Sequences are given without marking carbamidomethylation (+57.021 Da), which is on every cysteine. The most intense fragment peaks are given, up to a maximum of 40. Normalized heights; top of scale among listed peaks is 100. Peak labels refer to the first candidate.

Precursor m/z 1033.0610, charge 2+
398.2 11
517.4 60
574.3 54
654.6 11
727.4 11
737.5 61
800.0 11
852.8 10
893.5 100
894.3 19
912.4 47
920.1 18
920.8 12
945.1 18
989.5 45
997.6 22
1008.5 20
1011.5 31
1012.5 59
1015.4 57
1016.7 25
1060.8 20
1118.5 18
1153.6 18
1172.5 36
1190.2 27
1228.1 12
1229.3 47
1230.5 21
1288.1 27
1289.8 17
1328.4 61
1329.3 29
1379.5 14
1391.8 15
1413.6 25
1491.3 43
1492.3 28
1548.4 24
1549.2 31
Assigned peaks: 517.4 [y4] | 574.3 [y5] | 737.5 [y6] | 893.5 [y8] | 912.4 [b8] | 920.1 [y16++] | 997.6 [a9] | 1008.5 [b9-NH3] | 1153.6 [y10] | 1172.5 [b10] | 1413.6 [y12]
Assignment: (+26.02)-VTPQSLFILFGVYGDVQR (confidence 0.40); alternatively anything else (confidence 0.60)

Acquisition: Origin (species): Homo sapiens. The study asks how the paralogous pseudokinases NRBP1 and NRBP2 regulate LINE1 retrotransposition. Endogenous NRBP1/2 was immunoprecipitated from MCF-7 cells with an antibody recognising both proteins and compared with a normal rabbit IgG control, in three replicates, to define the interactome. The sample: strain: MCF-7; material: cells; extract: immunoprecipitate, in-gel trypsin digest. Cleavage enzyme: trypsin. Fragments were measured at unit resolution, so match them within 0.5 m/z.